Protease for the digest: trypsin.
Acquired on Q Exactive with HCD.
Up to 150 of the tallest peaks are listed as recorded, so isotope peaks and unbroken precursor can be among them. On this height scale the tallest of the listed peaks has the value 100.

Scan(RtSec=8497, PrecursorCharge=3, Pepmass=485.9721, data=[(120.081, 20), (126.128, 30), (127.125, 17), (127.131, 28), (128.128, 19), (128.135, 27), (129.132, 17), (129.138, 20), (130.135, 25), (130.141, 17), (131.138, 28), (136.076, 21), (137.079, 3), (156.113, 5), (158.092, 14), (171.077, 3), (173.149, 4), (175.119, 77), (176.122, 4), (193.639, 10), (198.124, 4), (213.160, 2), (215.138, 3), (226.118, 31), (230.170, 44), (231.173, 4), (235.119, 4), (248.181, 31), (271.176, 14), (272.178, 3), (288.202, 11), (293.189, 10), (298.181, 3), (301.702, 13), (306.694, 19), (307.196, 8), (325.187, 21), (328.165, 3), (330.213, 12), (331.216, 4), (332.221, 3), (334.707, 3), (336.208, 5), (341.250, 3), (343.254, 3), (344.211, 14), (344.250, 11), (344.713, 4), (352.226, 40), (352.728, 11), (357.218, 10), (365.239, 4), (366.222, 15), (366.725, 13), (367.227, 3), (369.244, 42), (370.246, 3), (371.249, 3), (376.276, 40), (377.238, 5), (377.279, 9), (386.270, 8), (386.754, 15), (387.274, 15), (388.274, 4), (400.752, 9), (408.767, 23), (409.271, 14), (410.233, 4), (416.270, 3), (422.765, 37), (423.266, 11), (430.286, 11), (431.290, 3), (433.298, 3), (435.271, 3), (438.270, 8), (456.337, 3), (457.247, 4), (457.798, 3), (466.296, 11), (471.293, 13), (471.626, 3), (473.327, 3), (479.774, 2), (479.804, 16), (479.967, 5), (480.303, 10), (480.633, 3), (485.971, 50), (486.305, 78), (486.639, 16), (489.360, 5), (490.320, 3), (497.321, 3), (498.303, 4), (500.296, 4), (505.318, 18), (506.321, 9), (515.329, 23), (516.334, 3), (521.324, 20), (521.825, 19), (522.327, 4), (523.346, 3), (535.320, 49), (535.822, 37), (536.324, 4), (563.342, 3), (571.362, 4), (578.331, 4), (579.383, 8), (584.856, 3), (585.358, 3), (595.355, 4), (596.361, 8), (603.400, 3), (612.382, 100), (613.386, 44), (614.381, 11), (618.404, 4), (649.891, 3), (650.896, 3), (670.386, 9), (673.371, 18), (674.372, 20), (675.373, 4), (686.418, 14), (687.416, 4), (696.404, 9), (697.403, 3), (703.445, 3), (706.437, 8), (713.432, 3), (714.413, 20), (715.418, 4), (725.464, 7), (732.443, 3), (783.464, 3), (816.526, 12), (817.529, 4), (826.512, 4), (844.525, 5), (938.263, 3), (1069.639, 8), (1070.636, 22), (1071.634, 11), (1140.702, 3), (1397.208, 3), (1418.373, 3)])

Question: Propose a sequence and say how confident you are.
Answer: [TMT6plex]-RPFTIPQVLR
Match probability: 0.99

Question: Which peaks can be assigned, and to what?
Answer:
y5 612.38
precursor^3+i 486.31
y1 175.12
precursor^3 485.97
b7^2 535.32
intact tag 230.17
y5+i 613.39
b7^2+i 535.82
b5^2 422.77
PQ internal 226.12
tag reporter 126.13
tag reporter 127.13
tag reporter 131.14
tag reporter 128.14
tag reporter 130.14
y4 515.33
y9 1070.64
PQV internal 325.19
Imm-F 120.08
b4-17 714.41
tag reporter 129.14
tag reporter 128.13
y5^2 306.69
tag reporter 129.13
tag reporter 130.14
tag reporter 127.13
precursor^3+2i 486.64
b4^2 366.22
y3 387.27
y2-17 271.18
y1-17 158.09
b6^2 471.29
b4^2+i 366.73
a5 816.53
y2 288.20
b2-17 466.30
y9+i 1071.63
b5^2+i 423.27
b4-18^2 357.22
b1^2 193.64
IPQV internal 438.27
b7 1069.64
y5^2+i 307.20
b1 386.27
y6 725.46
precursor-18^3 479.97
b5 844.53
y7 826.51
b4-17+i 715.42
y5-17 595.36
a5+i 817.53
y1+i 176.12
PQ-28 internal 198.12
y3+i 388.27
intact tag+i 231.17
b7^2+2i 536.32
y4-17 498.30
b4^2+2i 367.23
b8^2 584.86
b8^2+i 585.36
y5-17^2 298.18
b4-18 713.43
y2-17+i 272.18
y4+i 516.33
TI internal 215.14
y4-18 497.32
VL internal 213.16

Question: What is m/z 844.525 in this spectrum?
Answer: The ion observed at m/z 844.525 is b5. It represents the first 5 residues (RPFTI), charge 1+.

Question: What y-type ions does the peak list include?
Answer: y1, y2, y3, y4, y5, y6, y7 and y9.

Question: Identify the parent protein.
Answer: Activating signal cointegrator 1 complex subunit 2 (ASCC2, Q9H1I8), residues 640 to 649.

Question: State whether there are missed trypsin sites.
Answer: No site was missed.